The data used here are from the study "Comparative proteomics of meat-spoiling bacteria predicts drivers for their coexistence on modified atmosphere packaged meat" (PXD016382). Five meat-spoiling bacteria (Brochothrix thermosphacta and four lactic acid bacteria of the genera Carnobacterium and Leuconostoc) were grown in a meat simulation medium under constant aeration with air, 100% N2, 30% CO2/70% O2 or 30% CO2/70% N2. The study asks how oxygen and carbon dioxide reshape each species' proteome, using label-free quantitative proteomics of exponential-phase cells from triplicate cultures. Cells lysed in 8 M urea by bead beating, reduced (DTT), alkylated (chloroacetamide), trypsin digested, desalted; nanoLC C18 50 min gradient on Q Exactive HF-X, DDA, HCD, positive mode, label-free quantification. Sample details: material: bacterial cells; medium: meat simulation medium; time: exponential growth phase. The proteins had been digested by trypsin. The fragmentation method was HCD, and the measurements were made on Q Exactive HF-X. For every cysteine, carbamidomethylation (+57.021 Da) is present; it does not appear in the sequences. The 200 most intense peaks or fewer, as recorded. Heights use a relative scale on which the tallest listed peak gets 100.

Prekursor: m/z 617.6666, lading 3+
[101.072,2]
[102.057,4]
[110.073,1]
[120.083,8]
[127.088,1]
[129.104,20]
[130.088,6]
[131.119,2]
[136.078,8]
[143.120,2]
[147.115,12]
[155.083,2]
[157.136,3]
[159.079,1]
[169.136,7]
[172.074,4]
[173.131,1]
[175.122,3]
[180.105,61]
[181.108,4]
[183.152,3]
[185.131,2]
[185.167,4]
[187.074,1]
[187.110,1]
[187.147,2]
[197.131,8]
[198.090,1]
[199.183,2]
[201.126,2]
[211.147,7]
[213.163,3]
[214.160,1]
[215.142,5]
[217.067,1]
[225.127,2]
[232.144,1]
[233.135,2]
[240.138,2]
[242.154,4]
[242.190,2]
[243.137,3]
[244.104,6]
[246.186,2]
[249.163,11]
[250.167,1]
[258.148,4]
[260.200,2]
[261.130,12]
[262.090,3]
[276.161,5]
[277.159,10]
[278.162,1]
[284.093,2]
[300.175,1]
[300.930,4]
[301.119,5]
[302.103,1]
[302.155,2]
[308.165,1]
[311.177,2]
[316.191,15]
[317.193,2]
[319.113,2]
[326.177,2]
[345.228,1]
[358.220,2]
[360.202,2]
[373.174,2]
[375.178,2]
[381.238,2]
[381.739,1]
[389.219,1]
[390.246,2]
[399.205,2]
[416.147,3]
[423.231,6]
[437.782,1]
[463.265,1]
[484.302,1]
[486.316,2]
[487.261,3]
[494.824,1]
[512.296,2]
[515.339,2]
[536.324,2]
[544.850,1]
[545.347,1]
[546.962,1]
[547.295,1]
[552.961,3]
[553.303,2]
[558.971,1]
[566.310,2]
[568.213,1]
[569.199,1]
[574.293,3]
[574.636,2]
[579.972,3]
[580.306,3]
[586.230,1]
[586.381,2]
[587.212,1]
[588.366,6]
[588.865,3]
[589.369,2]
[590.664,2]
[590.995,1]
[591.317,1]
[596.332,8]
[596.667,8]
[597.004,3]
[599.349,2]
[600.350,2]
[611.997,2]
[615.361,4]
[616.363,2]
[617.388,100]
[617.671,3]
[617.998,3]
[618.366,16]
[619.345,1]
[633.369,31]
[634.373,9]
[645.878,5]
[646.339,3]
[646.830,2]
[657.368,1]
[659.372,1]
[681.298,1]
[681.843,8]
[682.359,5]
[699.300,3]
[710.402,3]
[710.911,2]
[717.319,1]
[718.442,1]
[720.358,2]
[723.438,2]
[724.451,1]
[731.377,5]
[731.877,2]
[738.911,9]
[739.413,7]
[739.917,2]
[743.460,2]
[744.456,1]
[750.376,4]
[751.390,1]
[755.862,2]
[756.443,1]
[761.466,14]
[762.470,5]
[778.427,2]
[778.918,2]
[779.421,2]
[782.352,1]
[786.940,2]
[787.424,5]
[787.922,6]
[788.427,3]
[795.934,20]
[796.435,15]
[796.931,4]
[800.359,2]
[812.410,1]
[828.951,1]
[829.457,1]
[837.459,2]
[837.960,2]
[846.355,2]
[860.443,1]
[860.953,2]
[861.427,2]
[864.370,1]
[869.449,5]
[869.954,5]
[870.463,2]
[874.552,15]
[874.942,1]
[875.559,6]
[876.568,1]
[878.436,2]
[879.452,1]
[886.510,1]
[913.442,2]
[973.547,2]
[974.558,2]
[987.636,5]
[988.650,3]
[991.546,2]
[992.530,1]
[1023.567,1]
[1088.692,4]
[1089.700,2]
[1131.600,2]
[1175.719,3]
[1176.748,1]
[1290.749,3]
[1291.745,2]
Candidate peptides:
- LM[+15.9949]NGEDSTIIKPLFEK	99%
Monoisotopic mass: 1849.9496 Da
Precursor mass error: +15.3 ppm
Share of listed intensity explained: 44%
Bonds covered: 14 of 15
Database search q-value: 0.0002
Precursor neutral mass: 1849.978 Da
Marked peaks:
102.06: immonium E
120.08: immonium F
129.10: y(1)-H2O
130.09: y(1)-NH3
147.12: y(1)
197.13: b(2)-CH4SO
233.14: a(2)
258.15: y(2)-H2O
261.13: b(2)
276.16: y(2)
284.09: int. GED-H2O
301.12: int. NGE
302.10: int. GED
311.18: b(3)-CH4SO
319.11: int. M[+15.9949]NG
358.22: int. PLF
375.18: b(3)
381.24: y(6)^2
381.74: y(6)^2 iso1
416.15: int. NGED
423.23: y(3)
437.78: y(7)^2
486.32: int. KPLF
487.26: int. PLFE
544.85: y(9)^2
545.35: y(9)^2 iso1
579.97: y(15)^3
580.31: y(15)^3 iso1
588.37: y(10)^2
588.87: y(10)^2 iso1
589.37: y(10)^2 iso2
596.33: parent-CH4SO^3
596.67: parent-CH4SO^3 iso1
597.00: parent-CH4SO^3 iso2
615.36: y(5)-H2O
616.36: y(5)-H2O iso1
617.67: parent^3
633.37: y(5)
634.37: y(5) iso1
645.88: y(11)^2
699.30: b(7)-CH4SO
710.40: y(12)^2
738.91: y(13)^2
739.41: y(13)^2 iso1
739.92: y(13)^2 iso2
743.46: y(6)-H2O
761.47: y(6)
762.47: y(6) iso1
787.42: y(14)-NH3^2
787.92: y(14)-NH3^2 iso1
788.43: y(14)-NH3^2 iso2
795.93: y(14)^2
796.44: y(14)^2 iso1
796.93: y(14)^2 iso2
800.36: b(8)-CH4SO
837.46: y(15)-CH4SO^2
837.96: y(15)-CH4SO^2 iso1
860.44: y(15)-H2O^2
860.95: y(15)-H2O^2 iso1
869.45: y(15)^2
869.95: y(15)^2 iso1
870.46: y(15)^2 iso2
874.55: y(7)
875.56: y(7) iso1
876.57: y(7) iso2
913.44: b(9)-CH4SO
987.64: y(8)
1088.69: y(9)
1089.70: y(9) iso1
1175.72: y(10)
1290.75: y(11)
1291.75: y(11) iso1